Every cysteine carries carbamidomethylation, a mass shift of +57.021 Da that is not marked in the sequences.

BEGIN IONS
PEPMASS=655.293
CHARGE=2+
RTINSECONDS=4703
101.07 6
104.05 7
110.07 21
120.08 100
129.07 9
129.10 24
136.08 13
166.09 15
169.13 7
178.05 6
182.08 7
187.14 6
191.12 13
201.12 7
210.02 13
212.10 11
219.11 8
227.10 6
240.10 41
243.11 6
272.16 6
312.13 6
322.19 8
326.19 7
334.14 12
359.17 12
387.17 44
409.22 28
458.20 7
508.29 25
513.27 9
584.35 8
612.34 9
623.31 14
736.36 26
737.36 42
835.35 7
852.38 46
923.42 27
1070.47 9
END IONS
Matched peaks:
mz,ion
166.09,y1
322.19,y2
409.22,y3
508.29,y4
623.31,y5
737.36,y6
852.38,y7
923.42,y8
240.10,b2
387.17,b3
458.20,b4
835.35,y7-NH3
212.10,a2
359.17,a3
191.12,internal-FA-CO
219.11,internal-FA
334.14,internal-FAD
101.07,immonium Q
120.08,immonium F
Peptide call: [Gln->pyro-Glu]-QQFADNDVSRF
Conf.: 99%
Modifications: cyclisation to pyroglutamate on the N-terminus; Elemental formula: C57H80N16O20; Theoretical neutral mass: 1308.5735 Da; Matched intensity: 69%; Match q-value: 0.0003; Taxon: Homo sapiens; Order taken from the database: Q1-Q2

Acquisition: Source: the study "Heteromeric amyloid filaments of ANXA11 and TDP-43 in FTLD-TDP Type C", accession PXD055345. Sample organism: Homo sapiens. Proteins were digested with chymotrypsin. Spectra from Q Exactive Plus, fragmentation method HCD.